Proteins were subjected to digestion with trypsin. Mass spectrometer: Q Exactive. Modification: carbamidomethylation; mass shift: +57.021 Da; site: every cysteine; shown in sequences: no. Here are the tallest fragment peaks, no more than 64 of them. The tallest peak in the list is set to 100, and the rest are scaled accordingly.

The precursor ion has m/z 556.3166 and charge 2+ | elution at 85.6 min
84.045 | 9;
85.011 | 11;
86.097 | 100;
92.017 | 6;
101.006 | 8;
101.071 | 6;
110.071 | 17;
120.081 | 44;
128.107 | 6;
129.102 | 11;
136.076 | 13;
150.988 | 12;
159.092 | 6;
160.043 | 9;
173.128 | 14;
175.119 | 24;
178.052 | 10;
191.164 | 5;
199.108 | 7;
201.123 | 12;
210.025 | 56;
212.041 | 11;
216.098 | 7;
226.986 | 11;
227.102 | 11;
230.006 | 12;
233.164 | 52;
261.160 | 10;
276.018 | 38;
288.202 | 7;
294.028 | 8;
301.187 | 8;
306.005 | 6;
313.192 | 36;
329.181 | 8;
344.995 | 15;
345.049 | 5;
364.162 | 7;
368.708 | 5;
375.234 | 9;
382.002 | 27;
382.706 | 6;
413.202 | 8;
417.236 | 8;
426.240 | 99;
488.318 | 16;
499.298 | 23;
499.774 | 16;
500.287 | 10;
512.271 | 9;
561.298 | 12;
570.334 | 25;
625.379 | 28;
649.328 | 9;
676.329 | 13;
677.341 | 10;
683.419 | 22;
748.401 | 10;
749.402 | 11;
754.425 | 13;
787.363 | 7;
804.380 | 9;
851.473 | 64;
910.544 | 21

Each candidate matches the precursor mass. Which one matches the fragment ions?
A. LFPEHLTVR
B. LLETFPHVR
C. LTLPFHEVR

Candidate A, LFPEHLTVR.

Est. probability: 0.99
Assignments: Imm-E-18 at 84.045, Imm-L/I at 86.097, Imm-H at 110.071, Imm-F at 120.081, int(TV-28) at 173.128, y(1) at 175.119, int(PE-28) at 199.108, int(TV) at 201.123, int(PE) at 227.102, a(2) at 233.164, b(2) at 261.160, y(5)^2 at 313.192, int(PEH) at 364.162, y(6)-18^2 at 368.708, y(3) at 375.234, y(7)-18^2 at 417.236, y(7)^2 at 426.240, y(4) at 488.318, y(8)^2 at 499.774, y(5) at 625.379, y(6) at 754.425, y(7) at 851.473